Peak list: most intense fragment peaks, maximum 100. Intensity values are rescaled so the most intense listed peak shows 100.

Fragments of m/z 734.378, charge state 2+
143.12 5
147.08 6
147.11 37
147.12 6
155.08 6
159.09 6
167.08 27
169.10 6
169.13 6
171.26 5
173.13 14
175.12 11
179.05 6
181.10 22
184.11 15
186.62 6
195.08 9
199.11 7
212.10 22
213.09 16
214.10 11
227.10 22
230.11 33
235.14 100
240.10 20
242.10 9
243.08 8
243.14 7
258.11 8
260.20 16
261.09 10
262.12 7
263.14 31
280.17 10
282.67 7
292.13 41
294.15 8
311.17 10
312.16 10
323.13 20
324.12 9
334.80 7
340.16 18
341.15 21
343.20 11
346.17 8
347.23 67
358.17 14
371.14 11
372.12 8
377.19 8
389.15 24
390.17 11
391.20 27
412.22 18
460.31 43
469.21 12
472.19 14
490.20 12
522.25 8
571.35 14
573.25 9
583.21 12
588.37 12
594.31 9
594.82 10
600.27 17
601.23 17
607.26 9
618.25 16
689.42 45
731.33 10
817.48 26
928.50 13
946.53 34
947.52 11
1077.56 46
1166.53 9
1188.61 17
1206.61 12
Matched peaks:
147.11,y1
212.10,int QT-H2O
230.11,int QT
235.14,a2
240.10,int EQ-H2O
243.08,int ME-H2O
258.11,int EQ
260.20,y2
261.09,int ME
263.14,b2
292.13,int YQ
340.16,int QTQ-H2O
343.20,int TQI
347.23,y3
358.17,int QTQ
371.14,int QME-H2O
389.15,int QME
391.20,b3
460.31,y4
490.20,int MEQT
571.35,y5-NH3
588.37,y5
594.31,y10-H2O++
594.82,y10-H2O++ iso1
689.42,y6
817.48,y7
928.50,y8-H2O
946.53,y8
1077.56,y9
1188.61,y10-NH3
Sequence: VYQMEQTQISLK
Match probability: 0.99
PTMs: none
Molecular formula: C64H106N16O21S
Calculated mass: 1466.7439 Da
Cleavages seen: 10 of 11
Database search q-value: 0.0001
Measured neutral mass: 1466.741 Da
Order taken from the database: V1-Y2

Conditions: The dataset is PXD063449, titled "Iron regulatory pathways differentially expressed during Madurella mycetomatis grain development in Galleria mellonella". The sample comes from Madurella mycetomatis. The sample: strain: MM55; material: mycelia; treatment: iron limitation; time: 7 days; medium: iron-deplete yeast nitrogen base with glucose and glutamine, pH 6.5; extract: SDS lysate, FASP tryptic digest. Digestion was done with trypsin. Recorded with HCD fragmentation (instrument: Q Exactive).